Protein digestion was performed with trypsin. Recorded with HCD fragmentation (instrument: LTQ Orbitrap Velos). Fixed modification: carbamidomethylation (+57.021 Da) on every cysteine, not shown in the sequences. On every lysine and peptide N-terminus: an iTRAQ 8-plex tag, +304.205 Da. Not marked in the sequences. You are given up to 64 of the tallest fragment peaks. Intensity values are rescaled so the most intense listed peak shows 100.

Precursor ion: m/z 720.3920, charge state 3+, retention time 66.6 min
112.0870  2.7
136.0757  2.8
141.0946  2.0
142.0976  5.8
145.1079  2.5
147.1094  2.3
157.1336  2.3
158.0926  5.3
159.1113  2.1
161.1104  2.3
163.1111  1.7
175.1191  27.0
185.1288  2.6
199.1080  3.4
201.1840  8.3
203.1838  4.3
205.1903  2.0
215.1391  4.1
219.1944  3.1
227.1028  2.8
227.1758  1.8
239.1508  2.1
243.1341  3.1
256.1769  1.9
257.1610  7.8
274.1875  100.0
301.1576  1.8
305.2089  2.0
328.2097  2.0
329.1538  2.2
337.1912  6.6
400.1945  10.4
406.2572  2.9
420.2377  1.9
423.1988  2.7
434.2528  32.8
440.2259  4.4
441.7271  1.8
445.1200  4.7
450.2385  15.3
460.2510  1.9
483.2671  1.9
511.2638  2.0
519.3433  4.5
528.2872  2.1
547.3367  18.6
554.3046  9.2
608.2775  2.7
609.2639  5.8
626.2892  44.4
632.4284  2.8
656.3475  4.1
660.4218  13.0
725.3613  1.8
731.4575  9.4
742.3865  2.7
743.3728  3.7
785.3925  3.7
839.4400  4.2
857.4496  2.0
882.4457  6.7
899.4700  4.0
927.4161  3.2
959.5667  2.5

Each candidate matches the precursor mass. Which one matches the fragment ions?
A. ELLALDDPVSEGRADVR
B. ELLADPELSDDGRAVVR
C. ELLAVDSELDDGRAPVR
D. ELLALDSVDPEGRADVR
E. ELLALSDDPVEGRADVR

Answer: D
Ion matches (b and y): 9 for A, 6 for B, 7 for C, 11 for D and 8 for E.

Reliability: confident
Assignments:
y2	274.19
internal PEGRAD	626.29
b1	434.25
y1	175.12
b2	547.34
y8²⁺	450.24
b3	660.42
internal GRAD	400.19
b4	731.46
y2-NH3	257.16
y8-NH3	882.45
y6²⁺	337.19
y1-NH3	158.09
a2	519.34
internal PEGR	440.23
y6-NH3	656.35
y8	899.47
y7-NH3	785.39
internal PE-CO	199.11
a1	406.26
a3	632.43
internal PE	227.10
imm. R-NH3	112.09
internal LA	185.13
b6	959.57
internal LA-CO	157.13
intact tag	305.21
internal PEGRA	511.26
y4	460.25
y2-H2O	256.18
y8-NH3²⁺	441.73
internal LL	227.18